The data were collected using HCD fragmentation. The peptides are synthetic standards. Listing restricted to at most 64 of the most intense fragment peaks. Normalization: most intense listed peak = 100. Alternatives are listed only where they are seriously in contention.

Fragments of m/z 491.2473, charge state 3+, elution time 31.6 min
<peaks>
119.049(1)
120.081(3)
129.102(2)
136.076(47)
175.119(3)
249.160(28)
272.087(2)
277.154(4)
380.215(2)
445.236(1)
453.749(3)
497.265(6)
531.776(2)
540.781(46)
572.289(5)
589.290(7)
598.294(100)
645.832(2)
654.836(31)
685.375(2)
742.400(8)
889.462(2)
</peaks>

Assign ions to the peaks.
[(175.12, "y1+ +R"), (380.22, "y7++"), (453.75, "y8++ +F"), (497.27, "y9++ +S"), (540.78, "y10++ +S"), (598.29, "y11++ +D"), (654.84, "y12++ +L"), (277.15, "b2+ +YL"), (572.29, "y5-NH3+"), (685.38, "y6-NH3+"), (742.40, "y7-NH3+"), (889.46, "y8-NH3+"), (445.24, "y8-NH3++"), (531.78, "y10-H2O++"), (589.29, "y11-H2O++"), (645.83, "y12-H2O++"), (249.16, "a2+"), (120.08, "F immonium"), (136.08, "Y immonium")]

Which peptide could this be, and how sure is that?
YLDSSFGLGRNSR, 99%